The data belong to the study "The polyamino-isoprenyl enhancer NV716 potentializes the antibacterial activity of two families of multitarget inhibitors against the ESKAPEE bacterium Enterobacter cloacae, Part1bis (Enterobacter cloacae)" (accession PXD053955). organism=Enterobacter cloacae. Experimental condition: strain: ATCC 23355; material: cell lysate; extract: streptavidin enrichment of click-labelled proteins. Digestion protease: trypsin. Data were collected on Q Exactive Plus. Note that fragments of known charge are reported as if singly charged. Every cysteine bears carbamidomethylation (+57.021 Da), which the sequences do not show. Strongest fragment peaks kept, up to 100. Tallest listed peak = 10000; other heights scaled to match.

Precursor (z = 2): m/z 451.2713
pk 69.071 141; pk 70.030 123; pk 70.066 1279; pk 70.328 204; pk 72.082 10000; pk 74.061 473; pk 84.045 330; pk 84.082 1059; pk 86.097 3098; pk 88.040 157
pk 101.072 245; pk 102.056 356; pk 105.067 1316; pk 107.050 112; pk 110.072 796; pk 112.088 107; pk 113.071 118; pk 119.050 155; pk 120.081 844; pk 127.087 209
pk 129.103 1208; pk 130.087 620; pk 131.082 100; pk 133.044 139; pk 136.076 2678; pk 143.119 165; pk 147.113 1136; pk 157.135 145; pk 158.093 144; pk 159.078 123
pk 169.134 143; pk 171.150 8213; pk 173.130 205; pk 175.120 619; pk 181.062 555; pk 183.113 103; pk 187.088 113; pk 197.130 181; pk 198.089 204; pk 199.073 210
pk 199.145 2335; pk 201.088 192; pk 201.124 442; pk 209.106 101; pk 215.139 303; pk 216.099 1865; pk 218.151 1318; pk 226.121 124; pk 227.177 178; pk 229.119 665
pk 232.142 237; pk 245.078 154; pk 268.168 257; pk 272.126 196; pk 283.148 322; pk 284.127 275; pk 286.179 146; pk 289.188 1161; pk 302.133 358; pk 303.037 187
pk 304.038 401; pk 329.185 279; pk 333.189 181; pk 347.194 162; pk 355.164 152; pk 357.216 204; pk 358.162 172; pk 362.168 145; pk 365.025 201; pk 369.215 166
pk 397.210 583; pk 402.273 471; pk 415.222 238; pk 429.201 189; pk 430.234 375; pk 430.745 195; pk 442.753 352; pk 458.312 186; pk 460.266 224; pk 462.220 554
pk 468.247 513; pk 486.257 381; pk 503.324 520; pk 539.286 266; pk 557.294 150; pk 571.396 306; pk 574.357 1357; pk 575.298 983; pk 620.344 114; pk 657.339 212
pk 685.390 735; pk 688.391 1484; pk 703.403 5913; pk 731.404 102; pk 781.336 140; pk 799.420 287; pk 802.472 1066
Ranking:
1) VVEATLAAK, very strong, 99%
Modified residues: none
Bond coverage: 8 of 8
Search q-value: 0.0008
Order taken from the database: none
Assigned peaks:
Imm-V 72.082
Imm-T 74.061
Imm-E-H2O 84.045
Imm-K-NH3 84.082
Imm-L/I 86.097
Imm-E 102.056
y1-H2O 129.103
y1-NH3 130.087
y1 147.113
a2 171.150
internal TL-H2O 197.130
b2 199.145
internal EA 201.088
y2-NH3 201.124
internal TL 215.139
y2 218.151
internal VE 229.119
internal ATL-H2O 268.168
internal EAT-H2O 284.127
internal ATL 286.179
y3 289.188
internal EAT 302.133
internal ATLA 357.216
y4 402.273
internal EATL 415.222
y5 503.324
y6 574.357
y7-H2O 685.390
y7 703.403
y8 802.472